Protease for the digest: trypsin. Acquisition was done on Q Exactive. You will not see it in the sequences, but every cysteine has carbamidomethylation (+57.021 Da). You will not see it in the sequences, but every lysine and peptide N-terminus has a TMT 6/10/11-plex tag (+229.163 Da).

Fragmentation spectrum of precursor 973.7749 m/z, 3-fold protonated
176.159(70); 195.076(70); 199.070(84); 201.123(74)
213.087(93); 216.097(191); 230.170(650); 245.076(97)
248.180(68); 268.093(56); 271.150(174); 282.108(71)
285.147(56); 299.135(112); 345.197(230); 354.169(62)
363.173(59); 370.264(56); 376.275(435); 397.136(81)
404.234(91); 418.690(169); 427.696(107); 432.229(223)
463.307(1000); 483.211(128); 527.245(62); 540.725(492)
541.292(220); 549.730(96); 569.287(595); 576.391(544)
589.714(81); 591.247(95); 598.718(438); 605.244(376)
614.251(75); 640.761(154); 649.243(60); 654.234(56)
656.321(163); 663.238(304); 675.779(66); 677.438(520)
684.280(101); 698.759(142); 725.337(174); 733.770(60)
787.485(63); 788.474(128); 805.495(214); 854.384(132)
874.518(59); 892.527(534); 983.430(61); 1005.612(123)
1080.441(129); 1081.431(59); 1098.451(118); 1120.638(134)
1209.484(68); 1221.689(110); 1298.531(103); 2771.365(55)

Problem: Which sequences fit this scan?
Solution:
1. DSHSS[+79.9663]EEDEASSQTDLSQTISK [95%]

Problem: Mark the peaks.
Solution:
| m/z | ion |
|---|---|
| 201.123 | internal LS |
| 216.097 | internal SQ |
| 230.170 | cleaved tag |
| 245.076 | internal ED |
| 285.147 | b3^2+ |
| 345.197 | b1 |
| 363.173 | b5-H3PO4^2+ |
| 376.275 | y1 |
| 404.234 | a2 |
| 427.696 | b6-H3PO4^2+ |
| 432.229 | b2 |
| 463.307 | y2 |
| 541.292 | a3 |
| 549.730 | b8-H3PO4^2+ |
| 569.287 | b3 |
| 576.391 | y3 |
| 589.714 | b8-H2O^2+ |
| 598.718 | b8^2+ |
| 614.251 | b9-H3PO4^2+ |
| 654.234 | b9-H2O^2+ |
| 656.321 | b4 |
| 663.238 | b9^2+ |
| 677.438 | y4 |
| 698.759 | b10^2+ |
| 725.337 | b5-H3PO4 |
| 787.485 | y5-H2O |
| 788.474 | y5-NH3 |
| 805.495 | y5 |
| 854.384 | b6-H3PO4 |
| 874.518 | y6-H2O |
| 892.527 | y6 |
| 983.430 | b7-H3PO4 |
| 1005.612 | y7 |
| 1098.451 | b8-H3PO4 |
| 1120.638 | y8 |
| 1221.689 | y9 |
| 1298.531 | b10-H3PO4 |